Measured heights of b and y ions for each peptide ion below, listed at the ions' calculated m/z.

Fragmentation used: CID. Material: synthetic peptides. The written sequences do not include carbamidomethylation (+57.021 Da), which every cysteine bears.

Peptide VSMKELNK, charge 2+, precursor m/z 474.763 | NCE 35
[147.113,4%](y(1)) [187.108,8%](b(2)) [252.145,1%](y(4)(2+)) [261.156,6%](y(2)) [288.147,1%](b(5)(2+))
[316.192,2%](y(5)(2+)) [318.148,1%](b(3)) [374.240,14%](y(3)) [381.713,38%](y(6)(2+)) [425.229,100%](y(7)(2+))
[446.243,5%](b(4)) [503.282,19%](y(4)) [575.286,8%](b(5)) [631.377,25%](y(5)) [688.370,9%](b(6))
[762.418,36%](y(6)) [802.413,13%](b(7)) [849.450,17%](y(7))

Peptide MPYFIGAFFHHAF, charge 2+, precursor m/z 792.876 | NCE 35
[229.101,1%](b(2)) [237.123,1%](y(2)) [374.182,17%](y(3)) [392.164,22%](b(3)) [403.193,1%](y(6)(2+))
[438.711,2%](y(7)(2+)) [467.222,1%](y(8)(2+)) [511.241,22%](y(4)) [523.764,2%](y(9)(2+)) [539.232,17%](b(4))
[597.298,4%](y(10)(2+)) [606.289,5%](b(10)(2+)) [652.316,35%](b(5)) [658.310,22%](y(5)) [674.818,37%](b(11)(2+))
[678.830,40%](y(11)(2+)) [709.338,10%](b(6)) [710.337,95%](b(12)(2+)) [727.356,39%](y(12)(2+)) [780.375,14%](b(7))
[805.378,20%](y(6)) [876.415,17%](y(7)) [927.443,9%](b(8)) [933.437,100%](y(8)) [1046.521,44%](y(9))
[1074.512,13%](b(9)) [1193.589,36%](y(10)) [1211.571,26%](b(10)) [1348.630,4%](b(11)) [1356.652,13%](y(11))
[1419.667,1%](b(12))

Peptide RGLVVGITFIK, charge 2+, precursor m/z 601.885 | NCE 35
[214.130,1%](b(2)) [260.197,15%](y(2)) [263.179,1%](b(5)(2+)) [291.690,2%](b(6)(2+)) [311.202,1%](y(5)(2+))
[327.214,2%](b(3)) [348.232,3%](b(7)(2+)) [398.756,16%](b(8)(2+)) [407.265,14%](y(3)) [426.282,8%](b(4))
[472.290,6%](b(9)(2+)) [495.323,4%](y(9)(2+)) [508.313,24%](y(4)) [525.351,15%](b(5)) [528.832,4%](b(10)(2+))
[582.372,19%](b(6)) [621.397,2%](y(5)) [678.419,11%](y(6)) [695.456,33%](b(7)) [777.487,5%](y(7))
[796.504,38%](b(8)) [876.555,2%](y(8)) [943.572,100%](b(9)) [989.639,2%](y(9)) [1046.661,10%](y(10))
[1056.656,82%](b(10))

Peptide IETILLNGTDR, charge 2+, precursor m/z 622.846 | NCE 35
[175.119,1%](y(1)) [243.134,20%](b(2)) [290.146,5%](y(2)) [338.175,1%](y(6)(2+)) [344.182,18%](b(3))
[391.194,7%](y(3)) [394.717,2%](y(7)(2+)) [448.215,39%](y(4)) [451.259,1%](y(8)(2+)) [457.266,21%](b(4))
[501.783,14%](y(9)(2+)) [562.258,93%](y(5)) [566.304,3%](y(10)(2+)) [570.350,36%](b(5)) [675.342,100%](y(6))
[683.434,33%](b(6)) [788.426,88%](y(7)) [797.477,12%](b(7)) [854.498,3%](b(8)) [901.510,23%](y(8))
[955.546,3%](b(9)) [1002.558,67%](y(9)) [1070.573,3%](b(10)) [1131.600,2%](y(10))

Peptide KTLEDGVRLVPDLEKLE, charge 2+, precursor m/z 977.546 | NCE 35
[343.234,1%](b(3)) [389.239,17%](y(3)) [450.251,2%](b(8)(2+)) [471.761,1%](y(8)(2+)) [472.277,3%](b(4))
[506.793,2%](b(9)(2+)) [518.282,11%](y(4)) [528.303,3%](y(9)(2+)) [556.327,4%](b(10)(2+)) [587.304,29%](b(5))
[606.353,2%](y(10)(2+)) [631.366,23%](y(5)) [644.325,3%](b(6)) [662.367,10%](b(12)(2+)) [684.398,3%](y(12)(2+))
[743.393,4%](b(7)) [746.393,4%](y(6)) [806.433,12%](y(14)(2+)) [843.446,57%](y(7)) [899.495,7%](b(8))
[942.514,9%](y(8)) [1012.579,13%](b(9)) [1055.598,4%](y(9)) [1111.647,100%](b(10)) [1208.700,4%](b(11))
[1211.699,7%](y(10)) [1310.768,3%](y(11)) [1323.727,35%](b(12)) [1367.789,26%](y(12)) [1436.811,8%](b(13))
[1482.816,5%](y(13)) [1565.853,10%](b(14)) [1611.859,1%](y(14)) [1693.948,1%](b(15)) [1724.943,1%](y(15))
[1825.991,1%](y(16))

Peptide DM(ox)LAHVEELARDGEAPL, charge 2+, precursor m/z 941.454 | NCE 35
[263.070,1%](b(2)) [300.192,2%](y(3)) [376.154,3%](b(3)) [429.234,1%](y(4)) [447.191,2%](b(4))
[471.205,1%](b(8)(2+)) [471.256,1%](y(9)(2+)) [486.256,3%](y(5)) [563.266,1%](b(10)(2+)) [584.250,8%](b(5))
[600.299,1%](y(11)(2+)) [601.283,2%](y(6)) [641.316,4%](b(11)(2+)) [649.833,1%](y(12)(2+)) [683.318,10%](b(6))
[698.830,5%](b(12)(2+)) [718.362,7%](y(13)(2+)) [727.341,5%](b(13)(2+)) [753.881,3%](y(14)(2+)) [757.384,13%](y(7))
[791.862,27%](b(14)(2+)) [810.423,17%](y(15)(2+)) [812.361,6%](b(7)) [827.380,100%](b(15)(2+)) [828.421,20%](y(8))
[875.907,44%](b(16)(2+)) [883.941,20%](y(16)(2+)) [941.403,1%](b(8)) [941.505,1%](y(9)) [1054.487,7%](b(9))
[1070.548,13%](y(10)) [1125.525,7%](b(10)) [1199.590,30%](y(11)) [1281.626,5%](b(11)) [1298.659,19%](y(12))
[1396.653,5%](b(12)) [1435.718,14%](y(13)) [1453.674,1%](b(13)) [1506.755,4%](y(14)) [1582.717,5%](b(14))
[1619.839,1%](y(15)) [1653.754,10%](b(15))

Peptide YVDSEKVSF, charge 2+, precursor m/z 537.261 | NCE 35
[166.086,6%](y(1)) [240.644,1%](y(4)(2+)) [253.118,13%](y(2)) [263.139,31%](b(2)) [305.166,1%](y(5)(2+))
[352.187,1%](y(3)) [361.671,1%](b(6)(2+)) [378.166,9%](b(3)) [406.195,1%](y(7)(2+)) [454.722,10%](b(8)(2+))
[455.729,6%](y(8)(2+)) [465.198,3%](b(4)) [480.282,6%](y(4)) [594.241,3%](b(5)) [609.324,5%](y(5))
[696.356,13%](y(6)) [722.336,3%](b(6)) [811.383,100%](y(7)) [821.404,20%](b(7)) [908.436,15%](b(8))
[910.452,5%](y(8))

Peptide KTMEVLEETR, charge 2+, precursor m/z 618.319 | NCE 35
[175.119,5%](y(1)) [230.150,4%](b(2)) [276.167,55%](y(2)) [295.154,1%](b(5)(2+)) [324.172,1%](y(5)(2+))
[351.696,1%](b(6)(2+)) [361.190,3%](b(3)) [405.209,19%](y(3)) [416.218,1%](b(7)(2+)) [438.227,1%](y(7)(2+))
[480.739,1%](b(8)(2+)) [490.233,7%](b(4)) [531.263,2%](b(9)(2+)) [534.252,30%](y(4)) [554.271,5%](y(9)(2+))
[589.301,19%](b(5)) [647.336,61%](y(5)) [702.385,11%](b(6)) [746.404,48%](y(6)) [831.428,12%](b(7))
[875.447,32%](y(7)) [960.471,51%](b(8)) [1006.487,69%](y(8)) [1061.518,14%](b(9)) [1107.535,100%](y(9))